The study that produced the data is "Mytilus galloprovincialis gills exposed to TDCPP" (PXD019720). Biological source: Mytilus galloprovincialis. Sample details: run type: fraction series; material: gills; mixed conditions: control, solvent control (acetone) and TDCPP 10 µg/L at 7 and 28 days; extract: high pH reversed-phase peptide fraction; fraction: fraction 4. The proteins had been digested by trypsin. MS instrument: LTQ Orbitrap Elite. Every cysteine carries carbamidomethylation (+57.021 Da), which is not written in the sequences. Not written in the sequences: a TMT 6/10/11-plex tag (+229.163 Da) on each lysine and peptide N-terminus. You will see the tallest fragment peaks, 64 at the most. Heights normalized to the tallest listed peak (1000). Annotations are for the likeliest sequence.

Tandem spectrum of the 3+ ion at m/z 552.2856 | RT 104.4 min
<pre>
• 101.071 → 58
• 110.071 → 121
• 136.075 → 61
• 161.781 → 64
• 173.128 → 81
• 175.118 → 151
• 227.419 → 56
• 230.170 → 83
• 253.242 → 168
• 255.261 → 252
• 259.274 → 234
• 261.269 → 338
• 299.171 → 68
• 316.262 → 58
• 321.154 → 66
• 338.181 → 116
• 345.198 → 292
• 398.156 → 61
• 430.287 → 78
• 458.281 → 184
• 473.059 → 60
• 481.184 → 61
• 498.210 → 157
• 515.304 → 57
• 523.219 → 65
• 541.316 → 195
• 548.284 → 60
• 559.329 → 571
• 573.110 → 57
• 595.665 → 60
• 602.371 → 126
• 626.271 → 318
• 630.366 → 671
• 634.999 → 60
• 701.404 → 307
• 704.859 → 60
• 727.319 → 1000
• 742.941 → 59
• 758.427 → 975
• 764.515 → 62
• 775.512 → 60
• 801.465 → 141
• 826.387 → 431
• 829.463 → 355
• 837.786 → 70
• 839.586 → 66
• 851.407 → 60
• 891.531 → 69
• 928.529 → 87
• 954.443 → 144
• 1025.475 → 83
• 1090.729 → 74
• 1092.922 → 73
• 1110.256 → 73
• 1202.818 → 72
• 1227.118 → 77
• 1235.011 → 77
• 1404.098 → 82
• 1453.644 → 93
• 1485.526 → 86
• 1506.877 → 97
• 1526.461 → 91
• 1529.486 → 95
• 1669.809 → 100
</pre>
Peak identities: 175.118 y1+, 338.181 y2+, 498.210 y3+, 626.271 y4+, 727.319 y5+, 826.387 y6+, 954.443 y8+, 1025.475 y9+, 345.198 b1+, 458.281 b2+, 559.329 b3+, 630.366 b4+, 701.404 b5+, 758.427 b6+, 829.463 b7+, 928.529 b8+, 321.154 y2-NH3+, 481.184 y3-NH3+, 541.316 b3-H2O+, 430.287 a2+, 602.371 a4+, 801.465 a7+, 299.171 int(AGAV), 101.071 imm(Q), 136.075 imm(Y), 230.170 whole tag
Putative IDs:
  DLTAAGAVTQCYR [99%]
Modifications: only the fixed ones; Monoisotopic mass: 1653.8347 Da; Intensity explained: 66%; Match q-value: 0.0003; Organism: Mytilus galloprovincialis; Neutral mass: 1653.835 Da; Residues whose order the peaks leave open: none